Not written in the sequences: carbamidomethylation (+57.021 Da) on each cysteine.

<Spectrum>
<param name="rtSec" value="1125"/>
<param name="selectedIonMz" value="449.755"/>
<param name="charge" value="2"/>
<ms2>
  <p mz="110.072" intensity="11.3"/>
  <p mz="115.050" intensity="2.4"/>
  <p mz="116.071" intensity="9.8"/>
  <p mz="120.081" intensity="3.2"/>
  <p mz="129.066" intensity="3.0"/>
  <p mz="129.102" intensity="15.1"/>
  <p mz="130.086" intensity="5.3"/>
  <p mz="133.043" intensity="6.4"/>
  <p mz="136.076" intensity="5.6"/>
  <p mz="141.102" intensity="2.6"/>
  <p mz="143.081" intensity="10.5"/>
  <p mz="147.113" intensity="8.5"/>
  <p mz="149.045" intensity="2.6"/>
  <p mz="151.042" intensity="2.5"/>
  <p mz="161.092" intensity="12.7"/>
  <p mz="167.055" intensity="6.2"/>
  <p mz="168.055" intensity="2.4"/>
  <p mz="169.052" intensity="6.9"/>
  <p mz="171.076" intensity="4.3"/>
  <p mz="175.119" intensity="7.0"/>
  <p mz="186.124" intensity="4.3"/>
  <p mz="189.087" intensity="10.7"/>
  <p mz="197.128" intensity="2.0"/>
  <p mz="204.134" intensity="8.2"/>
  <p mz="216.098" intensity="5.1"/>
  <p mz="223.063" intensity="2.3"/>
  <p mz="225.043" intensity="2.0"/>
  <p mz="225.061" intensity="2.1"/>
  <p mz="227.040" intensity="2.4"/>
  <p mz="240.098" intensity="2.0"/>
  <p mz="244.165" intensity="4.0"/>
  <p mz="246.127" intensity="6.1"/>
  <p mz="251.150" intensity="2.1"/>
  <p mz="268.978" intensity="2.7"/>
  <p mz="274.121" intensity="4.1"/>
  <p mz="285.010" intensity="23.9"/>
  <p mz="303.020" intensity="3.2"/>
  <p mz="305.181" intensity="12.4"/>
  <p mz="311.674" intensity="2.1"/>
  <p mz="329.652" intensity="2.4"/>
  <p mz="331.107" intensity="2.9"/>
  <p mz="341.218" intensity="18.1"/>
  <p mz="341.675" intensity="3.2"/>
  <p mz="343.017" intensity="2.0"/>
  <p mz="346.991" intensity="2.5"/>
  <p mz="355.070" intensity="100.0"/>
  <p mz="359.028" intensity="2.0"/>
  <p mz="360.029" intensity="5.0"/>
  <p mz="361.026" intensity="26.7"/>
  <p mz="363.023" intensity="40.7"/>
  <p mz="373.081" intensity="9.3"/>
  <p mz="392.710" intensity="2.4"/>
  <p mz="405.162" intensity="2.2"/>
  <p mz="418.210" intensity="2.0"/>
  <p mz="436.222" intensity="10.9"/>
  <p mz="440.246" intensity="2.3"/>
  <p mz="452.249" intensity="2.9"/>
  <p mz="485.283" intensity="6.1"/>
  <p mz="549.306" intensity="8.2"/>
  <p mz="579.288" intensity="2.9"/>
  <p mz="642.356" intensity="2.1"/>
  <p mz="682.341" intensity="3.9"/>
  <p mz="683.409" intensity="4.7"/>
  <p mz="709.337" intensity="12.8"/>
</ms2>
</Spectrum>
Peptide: TNTIQPPK
Conf.: highly likely, 90%
PTMs: none
Calculated mass: 897.4920 Da
Matched intensity: 13%
Bond coverage: 4 of 7
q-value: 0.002
Protein: Putative nucleic acid-binding protein Hcc-1/proliferation associated cytokine-inducible protein, contains SAP domain (A0A0F7SIV8)
Species: Phaffia rhodozyma
Neutral mass: 897.495 Da
Order taken from the database: T1-N2, T3-Q5
Peak identities:
129.10: y1-H2O
130.09: y1-NH3
147.11: y1
216.10: b2
244.17: y2
341.22: y3
452.25: y4-NH3
683.41: y6

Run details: Sample source (organism): Phaffia rhodozyma. The sample: strain: CBS 6938; genotype: wild type; material: cells; time: 12 h culture; extract: K-ε-GG ubiquitin remnant peptide enrichment. Digestion of the proteins employed trypsin. How were the spectra acquired? On Q Exactive HF-X, using HCD.